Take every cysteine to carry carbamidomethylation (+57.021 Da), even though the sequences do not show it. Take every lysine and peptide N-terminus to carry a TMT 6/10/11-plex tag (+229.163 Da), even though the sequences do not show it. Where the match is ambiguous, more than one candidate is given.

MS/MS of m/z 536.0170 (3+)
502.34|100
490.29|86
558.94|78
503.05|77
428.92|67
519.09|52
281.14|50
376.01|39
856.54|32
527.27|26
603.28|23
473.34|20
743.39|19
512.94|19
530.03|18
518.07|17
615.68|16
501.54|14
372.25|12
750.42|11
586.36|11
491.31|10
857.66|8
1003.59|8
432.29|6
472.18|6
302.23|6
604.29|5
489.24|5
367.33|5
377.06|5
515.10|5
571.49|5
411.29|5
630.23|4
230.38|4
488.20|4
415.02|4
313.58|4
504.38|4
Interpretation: TISVILFLNK - near certain
Elemental formula: C71[13C]8H134N14[15N]2O18
Intensity explained: 64%
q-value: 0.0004
Protein match: Guanine nucleotide-binding protein G(s) subunit alpha isoforms short (GNAS, P63092)
Location: 284-293
Taxon: Homo sapiens
Precursor neutral mass: 1605.029 Da
Peaks accounted for:
y2 490.29
y3 603.28
y3 2+ 302.23
y4 750.42
y5 2+ 432.29
y6 2+ 489.24
b4 630.23
b5 743.39
b5 2+ 372.25
b6 856.54
b6 2+ 428.92
b7 1003.59
b7 2+ 502.34
b8 2+ 558.94
b9 2+ 615.68
y2-H2O 472.18
y2-NH3 473.34
y3-NH3 586.36
y4 2+ or y1 376.01
y2 iso1 491.31
y3 iso1 604.29
b6 iso1 857.66

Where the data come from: The sample comes from Homo sapiens. Sample conditions: material: cells; health: high grade serous ovarian cancer; extract: acetyl-lysine peptide enrichment (acetylome); multiplexed conditions: cell line pairs (platinum-sensitive and resistant), carboplatin 8 h, 24 h or vehicle, plus bridge channel. The protein sample was treated with trypsin for digestion. Fragmentation was carried out by CID, with Orbitrap Fusion as the instrument. Fragment tolerance: 0.5 m/z.